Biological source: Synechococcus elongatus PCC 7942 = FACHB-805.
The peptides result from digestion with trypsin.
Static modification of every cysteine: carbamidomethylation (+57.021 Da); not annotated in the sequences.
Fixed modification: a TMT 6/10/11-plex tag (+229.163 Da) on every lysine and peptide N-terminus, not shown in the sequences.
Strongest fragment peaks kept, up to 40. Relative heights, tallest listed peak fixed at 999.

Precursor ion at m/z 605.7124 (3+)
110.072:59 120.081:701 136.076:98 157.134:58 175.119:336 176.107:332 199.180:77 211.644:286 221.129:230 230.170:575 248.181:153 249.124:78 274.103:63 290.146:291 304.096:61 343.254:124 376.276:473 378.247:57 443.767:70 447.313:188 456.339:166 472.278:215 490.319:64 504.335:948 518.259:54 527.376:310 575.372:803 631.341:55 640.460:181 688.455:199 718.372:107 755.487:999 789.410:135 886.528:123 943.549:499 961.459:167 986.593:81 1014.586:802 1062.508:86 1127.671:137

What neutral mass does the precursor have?
1814.115 Da; that is (m/z − 1.00728) times 3.

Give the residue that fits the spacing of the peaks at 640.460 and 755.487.
Gap of 115.027 observed, consistent with residue mass 115.027 for aspartate (D).

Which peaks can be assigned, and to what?
mz,ion
230.170,intact tag
304.096,internal-DMG
343.254,b1
376.276,y1
447.313,y2
456.339,b2
504.335,y3
527.376,b3
575.372,y4
640.460,b4
688.455,y5
755.487,b5
886.528,b6
943.549,b7
986.593,a8
1014.586,b8
1127.671,b9

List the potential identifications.
LIALDMGALIAGAK (secure)